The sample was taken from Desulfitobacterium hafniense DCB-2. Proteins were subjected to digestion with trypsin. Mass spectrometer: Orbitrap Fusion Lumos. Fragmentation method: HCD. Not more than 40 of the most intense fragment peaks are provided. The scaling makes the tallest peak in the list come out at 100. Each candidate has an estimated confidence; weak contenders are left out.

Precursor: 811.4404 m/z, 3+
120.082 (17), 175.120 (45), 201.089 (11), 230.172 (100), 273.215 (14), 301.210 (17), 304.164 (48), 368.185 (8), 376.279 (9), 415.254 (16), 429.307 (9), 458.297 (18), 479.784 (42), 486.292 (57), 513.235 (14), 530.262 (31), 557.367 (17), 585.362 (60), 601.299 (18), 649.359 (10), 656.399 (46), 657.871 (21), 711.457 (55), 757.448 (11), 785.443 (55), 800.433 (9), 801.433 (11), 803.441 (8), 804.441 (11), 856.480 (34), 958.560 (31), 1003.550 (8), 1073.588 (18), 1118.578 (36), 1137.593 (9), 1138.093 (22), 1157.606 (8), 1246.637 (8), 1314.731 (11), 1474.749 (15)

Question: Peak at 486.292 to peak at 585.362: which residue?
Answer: With a residue mass of 99.068, valine (V) matches the gap of 99.070.

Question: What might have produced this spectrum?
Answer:
1. (+229.16)-AGGAVAQ(+0.98)AFDQIDK(+229.16)APEER 99%

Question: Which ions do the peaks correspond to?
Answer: imm. F at 120.082 | y(1) at 175.120 | AQ(+0.98) internal at 201.089 | intact tag at 230.172 | a(1) at 273.215 | b(1) at 301.210 | y(2) at 304.164 | b(3) at 415.254 | K(+229.16)A internal at 429.307 | a(4) at 458.297 | y(6)++ at 479.784 | b(4) at 486.292 | y(4)-NH3 at 513.235 | y(4) at 530.262 | a(5) at 557.367 | b(5) at 585.362 | y(5) at 601.299 | y(9)-NH3++ at 649.359 | b(6) at 656.399 | y(9)++ at 657.871 | a(7) at 757.448 | b(7) at 785.443 | b(8) at 856.480 | y(6) at 958.560 | b(9) at 1003.550 | y(7) at 1073.588 | b(10) at 1118.578 | b(11) at 1246.637 | y(9) at 1314.731 | b(13) at 1474.749

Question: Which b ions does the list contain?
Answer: b1, b3, b4, b5, b6, b7, b8, b9, b10, b11 and b13.

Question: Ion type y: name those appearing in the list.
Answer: y1, y2, y4, y5, y6, y7 and y9.

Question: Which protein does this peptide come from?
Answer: Elongation factor Tu (tuf, B8G1W4), residues 39 to 57.